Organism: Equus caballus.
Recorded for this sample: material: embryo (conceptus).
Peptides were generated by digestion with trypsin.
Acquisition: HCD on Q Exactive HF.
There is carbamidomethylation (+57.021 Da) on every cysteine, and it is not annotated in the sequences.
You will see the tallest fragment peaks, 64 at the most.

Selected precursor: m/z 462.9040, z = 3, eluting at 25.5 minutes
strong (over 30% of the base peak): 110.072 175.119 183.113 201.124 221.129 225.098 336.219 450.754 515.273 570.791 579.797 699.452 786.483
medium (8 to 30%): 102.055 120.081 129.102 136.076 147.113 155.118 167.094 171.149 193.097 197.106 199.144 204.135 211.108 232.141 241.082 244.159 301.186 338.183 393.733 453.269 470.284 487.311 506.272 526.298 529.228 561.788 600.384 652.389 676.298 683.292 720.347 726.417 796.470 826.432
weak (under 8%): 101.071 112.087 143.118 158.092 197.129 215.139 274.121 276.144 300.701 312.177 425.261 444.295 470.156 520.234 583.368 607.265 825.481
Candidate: EVEENDAIGVRR
Confidence: 99%
Alternative assignments: none close
Mods: none; Matched intensity: 33%; Bond coverage: 8 of 11; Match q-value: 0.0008; Order not fixed by the main ion series: E1-V2, G9-R11
Ion assignments: y6++ at 336.219, y10++ at 579.797, y1 at 175.119, a2 at 201.124, y8++ at 450.754, y9++ at 515.273, y10-H2O++ at 570.791, y4-NH3 at 470.284, a1 at 102.055, y9-H2O++ at 506.272, b2-H2O at 211.108, y7++ at 393.733, y4++ at 244.159, y4 at 487.311, y1-NH3 at 158.092, imm. R-NH3 at 112.087, y5-NH3 at 583.368, y5++ at 300.701
Another precursor seems to contribute: HSVGVVIGR, charge 2, m/z 462.27; its peaks: b2 at 225.098, y2 at 232.141, y4 at 444.295, y6 at 600.384, y7 at 699.452, y8 at 786.483